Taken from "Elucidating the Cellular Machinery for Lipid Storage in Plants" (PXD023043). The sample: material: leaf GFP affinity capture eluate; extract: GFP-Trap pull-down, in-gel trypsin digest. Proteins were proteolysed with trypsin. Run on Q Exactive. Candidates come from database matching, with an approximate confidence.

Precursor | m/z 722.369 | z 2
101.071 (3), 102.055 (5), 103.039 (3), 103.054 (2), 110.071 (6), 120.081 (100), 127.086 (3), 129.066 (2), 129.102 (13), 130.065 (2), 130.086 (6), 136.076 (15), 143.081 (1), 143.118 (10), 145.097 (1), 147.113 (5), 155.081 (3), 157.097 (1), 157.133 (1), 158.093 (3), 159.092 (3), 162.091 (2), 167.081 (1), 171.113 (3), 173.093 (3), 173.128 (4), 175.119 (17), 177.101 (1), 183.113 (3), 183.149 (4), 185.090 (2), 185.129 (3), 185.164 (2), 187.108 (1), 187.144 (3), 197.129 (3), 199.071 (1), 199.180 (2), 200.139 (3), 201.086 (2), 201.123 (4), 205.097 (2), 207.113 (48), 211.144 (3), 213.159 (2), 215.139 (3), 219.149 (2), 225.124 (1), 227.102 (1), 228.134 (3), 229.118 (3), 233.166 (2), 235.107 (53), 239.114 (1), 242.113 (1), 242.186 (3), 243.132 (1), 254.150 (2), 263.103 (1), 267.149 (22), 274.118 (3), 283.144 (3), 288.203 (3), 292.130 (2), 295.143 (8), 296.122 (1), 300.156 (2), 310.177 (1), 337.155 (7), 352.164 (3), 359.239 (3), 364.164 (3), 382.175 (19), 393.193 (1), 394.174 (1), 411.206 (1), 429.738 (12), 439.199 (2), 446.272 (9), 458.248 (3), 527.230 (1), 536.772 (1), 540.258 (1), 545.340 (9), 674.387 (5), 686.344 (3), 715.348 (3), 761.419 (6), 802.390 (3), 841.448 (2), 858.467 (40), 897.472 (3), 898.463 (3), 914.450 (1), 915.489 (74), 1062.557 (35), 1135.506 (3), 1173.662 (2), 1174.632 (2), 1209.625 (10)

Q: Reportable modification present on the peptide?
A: No.

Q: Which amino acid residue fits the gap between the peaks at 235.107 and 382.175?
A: They sit 147.068 apart, and that matches phenylalanine (F) (residue mass 147.068).

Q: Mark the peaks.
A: y1 at 175.119; y2 at 288.203; y3 at 359.239; y4 at 446.272; y5 at 545.340; y6 at 674.387; y7 at 761.419; y8 at 858.467; y8²⁺ at 429.738; y9 at 915.489; y9²⁺ at 458.248; y10 at 1062.557; y11 at 1209.625; b2 at 235.107; b3 at 382.175; y1-NH3 at 158.093; y8-NH3 at 841.448; y9-H2O at 897.472; y9-NH3 at 898.463; b3-H2O at 364.164; a2 at 207.113; internal GP-CO at 127.086; internal GP at 155.081; internal PS-CO at 157.097; internal AL-CO at 157.133; internal PS-H2O at 167.081; internal FG-CO at 177.101; internal PS at 185.090; internal AL at 185.129; internal VS at 187.108; internal EV-CO at 201.123; internal FG at 205.097; internal EV at 229.118; internal GPS at 242.113; internal FF-CO at 267.149; internal FF at 295.143; internal FFG at 352.164; imm(E) at 102.055; imm(F) at 120.081

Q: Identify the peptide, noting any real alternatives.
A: SFFFGPSEVSALR, 0.99

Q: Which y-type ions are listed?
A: y1, y2, y3, y4, y5, y6, y7, y8, y9, y10 and y11.

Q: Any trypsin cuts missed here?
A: No site was missed.

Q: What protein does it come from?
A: Benzyl alcohol O-benzoyltransferase (HSR201, Q8GT20, Nicotiana tabacum), residues 238 to 250 (not unique: other genes encoding it, 1).

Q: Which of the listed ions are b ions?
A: b2 and b3.